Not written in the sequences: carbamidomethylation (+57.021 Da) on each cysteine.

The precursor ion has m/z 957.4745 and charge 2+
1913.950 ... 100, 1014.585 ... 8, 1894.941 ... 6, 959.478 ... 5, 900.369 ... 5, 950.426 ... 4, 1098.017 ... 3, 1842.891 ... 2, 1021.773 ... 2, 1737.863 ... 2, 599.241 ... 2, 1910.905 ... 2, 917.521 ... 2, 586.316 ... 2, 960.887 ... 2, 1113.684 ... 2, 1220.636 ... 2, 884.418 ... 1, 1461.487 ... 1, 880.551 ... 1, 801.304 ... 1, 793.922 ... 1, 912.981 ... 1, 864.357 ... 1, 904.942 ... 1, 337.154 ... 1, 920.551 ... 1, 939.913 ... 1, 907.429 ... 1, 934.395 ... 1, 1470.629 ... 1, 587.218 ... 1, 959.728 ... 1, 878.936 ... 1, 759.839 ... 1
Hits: {"ASHTSDSDVPSGVTEVVVK": "fairly confident, 90%"}
Modifications: none | Monoisotopic mass: 1912.9378 Da | Error: -1.8 ppm | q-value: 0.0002 | Taxon: Homo sapiens | Neutral mass: 1912.934 Da | Order not shown by the fragments: S2-D6, S7-D8, S11-E15
Annotation: 1913.95 = parent, 1014.59 = y10, 900.37 = b9, 1842.89 = y18, 1737.86 = y17-H2O, 599.24 = b6, 917.52 = y9, 884.42 = b18 2+, 801.30 = b8, 1470.63 = b15

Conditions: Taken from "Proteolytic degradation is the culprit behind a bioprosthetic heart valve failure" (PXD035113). Sample: Homo sapiens. The peptides come from proteins digested with trypsin. Acquisition instrument: maXis.